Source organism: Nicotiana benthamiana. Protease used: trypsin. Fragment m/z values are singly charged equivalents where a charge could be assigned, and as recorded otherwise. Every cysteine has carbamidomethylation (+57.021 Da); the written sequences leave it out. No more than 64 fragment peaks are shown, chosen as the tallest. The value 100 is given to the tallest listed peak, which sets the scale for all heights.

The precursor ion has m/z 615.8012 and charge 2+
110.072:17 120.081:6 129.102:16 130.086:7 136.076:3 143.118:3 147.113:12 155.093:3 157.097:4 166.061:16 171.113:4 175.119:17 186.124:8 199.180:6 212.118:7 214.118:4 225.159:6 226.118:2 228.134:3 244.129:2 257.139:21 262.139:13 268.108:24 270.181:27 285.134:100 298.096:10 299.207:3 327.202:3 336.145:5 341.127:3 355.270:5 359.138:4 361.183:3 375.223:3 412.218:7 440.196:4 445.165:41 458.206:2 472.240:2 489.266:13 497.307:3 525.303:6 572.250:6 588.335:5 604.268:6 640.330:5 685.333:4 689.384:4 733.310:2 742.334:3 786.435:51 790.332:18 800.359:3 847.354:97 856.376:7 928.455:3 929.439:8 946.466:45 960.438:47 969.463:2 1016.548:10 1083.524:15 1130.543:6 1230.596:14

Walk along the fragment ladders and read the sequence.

With a charge of 2+, the precursor at m/z 615.8012 amounts to 1229.588 Da as a neutral molecule.

y series from the C-terminal end, starting value H2O + H+ (19.018):
y1 147.113: +128.095 = K
y2 262.139: +115.026 = D
y3 375.223: +113.084 = L/I
y4 489.266: +114.043 = N
y5 588.335: +99.069 = V
y6 689.384: +101.049 = T
y7 786.435: +97.051 = P
y8 946.466: +160.031 = C(+57.02)
y9 1083.524: +137.058 = H
Step from the last y ion to MH+: 147.07 = F

Here is the b series, read from the N-terminus and starting from a proton (1.007):
b2 285.134: +284.127 = perhaps F + H (order unknown)
b3 445.165: +160.031 = C(+57.02)
b 742.334: +297.169 = an unresolved gap
b 856.376: +114.042 = N
b 969.463: +113.087 = L/I
Taking water and the last b ion from MH+ leaves 243.12 = perhaps D + K, or R + S (order unknown)

The match is the peptide FHCPTVNIDK. Its calculated mass is 1229.586 Da. Note that the steps do not separate L from I.

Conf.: 99%
Identified fragments:
| m/z | ion |
|---|---|
| 147.11 | y1 |
| 262.14 | y2 |
| 375.22 | y3 |
| 489.27 | y4 |
| 588.34 | y5 |
| 689.38 | y6 |
| 786.44 | y7 |
| 946.47 | y8 |
| 1083.52 | y9 |
| 285.13 | b2 |
| 445.17 | b3 |
| 742.33 | b6 |
| 856.38 | b7 |
| 969.46 | b8 |
| 129.10 | y1-H2O |
| 130.09 | y1-NH3 |
| 244.13 | y2-H2O |
| 472.24 | y4-NH3 |
| 928.46 | y8-H2O |
| 929.44 | y8-NH3 |
| 257.14 | a2 |
| 1230.60 | parent |
| 186.12 | int. VN-CO |
| 214.12 | int. VN |
| 228.13 | int. NI |
| 298.10 | int. HC |
| 327.20 | int. VNI |
| 341.13 | int. CPT-H2O |
| 359.14 | int. CPT |
| 412.22 | int. PTVN |
| 458.21 | int. CPTV |
| 525.30 | int. PTVNI |
| 640.33 | int. PTVNID |
| 110.07 | immonium H |
| 120.08 | immonium F |